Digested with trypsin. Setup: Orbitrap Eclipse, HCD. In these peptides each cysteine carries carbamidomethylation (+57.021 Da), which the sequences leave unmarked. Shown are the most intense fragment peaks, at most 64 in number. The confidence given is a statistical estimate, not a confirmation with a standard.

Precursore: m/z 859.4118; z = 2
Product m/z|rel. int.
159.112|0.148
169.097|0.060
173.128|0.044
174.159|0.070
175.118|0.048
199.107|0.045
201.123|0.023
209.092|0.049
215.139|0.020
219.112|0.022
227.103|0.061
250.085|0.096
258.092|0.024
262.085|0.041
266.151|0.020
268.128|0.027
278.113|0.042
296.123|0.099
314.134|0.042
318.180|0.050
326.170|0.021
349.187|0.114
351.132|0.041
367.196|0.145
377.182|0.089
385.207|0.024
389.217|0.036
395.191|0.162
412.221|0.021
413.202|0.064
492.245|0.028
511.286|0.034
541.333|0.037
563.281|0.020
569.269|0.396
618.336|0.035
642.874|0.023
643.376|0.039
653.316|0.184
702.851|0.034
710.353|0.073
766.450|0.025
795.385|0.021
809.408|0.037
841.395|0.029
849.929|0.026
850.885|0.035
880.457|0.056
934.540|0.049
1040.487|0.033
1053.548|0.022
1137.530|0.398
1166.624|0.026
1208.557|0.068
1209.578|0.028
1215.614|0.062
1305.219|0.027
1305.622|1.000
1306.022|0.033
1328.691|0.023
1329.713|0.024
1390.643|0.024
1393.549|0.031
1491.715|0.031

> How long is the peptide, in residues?
Its length is 16 residues.

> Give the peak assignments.
175.118 -> y1+, 710.353 -> y6+, 809.408 -> y7+, 880.457 -> y8+, 1040.487 -> y9+, 1137.530 -> y10+, 569.269 -> y10++, 1208.557 -> y11+, 1305.622 -> y12+, 653.316 -> y12++, 702.851 -> y13++, 1491.715 -> y14+, 227.103 -> b2+, 314.134 -> b3+, 413.202 -> b4+, 209.092 -> b2-H2O+, 296.123 -> b3-H2O+, 395.191 -> b4-H2O+, 492.245 -> b5-H2O+, 563.281 -> b6-H2O+, 199.107 -> a2+, 385.207 -> a4+, 850.885 -> parent-NH3++, 169.097 -> int. PA, 219.112 -> int. AF, 258.092 -> int. PC, 266.151 -> int. PAP

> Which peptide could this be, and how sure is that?
EPSVPAPCAVSTAFER
ID confidence: 0.99

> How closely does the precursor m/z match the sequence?
Theory gives m/z 859.4143; the error is then -3.0 ppm.

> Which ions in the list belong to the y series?
y1, y6, y7, y8, y9, y10, y11, y12, y13 and y14.